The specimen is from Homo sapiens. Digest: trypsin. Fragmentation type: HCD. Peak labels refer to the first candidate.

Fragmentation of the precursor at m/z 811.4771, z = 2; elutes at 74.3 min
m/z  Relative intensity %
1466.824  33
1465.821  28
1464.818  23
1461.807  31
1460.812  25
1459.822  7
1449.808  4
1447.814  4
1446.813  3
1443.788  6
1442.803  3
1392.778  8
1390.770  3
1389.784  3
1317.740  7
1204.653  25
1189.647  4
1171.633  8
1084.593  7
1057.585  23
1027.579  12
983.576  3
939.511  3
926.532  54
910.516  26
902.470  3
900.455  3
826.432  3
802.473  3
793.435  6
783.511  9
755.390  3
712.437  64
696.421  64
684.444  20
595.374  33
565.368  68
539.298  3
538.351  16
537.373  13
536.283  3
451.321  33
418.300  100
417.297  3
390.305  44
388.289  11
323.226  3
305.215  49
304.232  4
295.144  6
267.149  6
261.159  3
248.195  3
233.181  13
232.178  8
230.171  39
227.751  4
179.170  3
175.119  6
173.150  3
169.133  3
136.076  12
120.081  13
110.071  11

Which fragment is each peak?
120.081 -> F immonium, 267.149 -> int. FF-CO, 295.144 -> int. FF, 305.215 -> tag ion, 390.305 -> a1, 418.300 -> b1, 451.321 -> y1, 537.373 -> a2, 538.351 -> y2, 565.368 -> b2, 595.374 -> y3, 684.444 -> a3, 696.421 -> y4, 712.437 -> b3, 793.435 -> y5-H2O, 802.473 -> parent-H2O++, 910.516 -> y6, 926.532 -> b5, 1027.579 -> b6, 1057.585 -> y7, 1084.593 -> b7, 1171.633 -> b8, 1204.653 -> y8

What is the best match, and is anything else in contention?
[TMTpro]-LFFVDTGSK[TMTpro]
Assignment confidence: 99%

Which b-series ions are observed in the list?
b1, b2, b3, b5, b6, b7 and b8.

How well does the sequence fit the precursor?
The error is +1.5 ppm, given a calculated m/z of 811.4759.

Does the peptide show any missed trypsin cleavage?
No missed sites.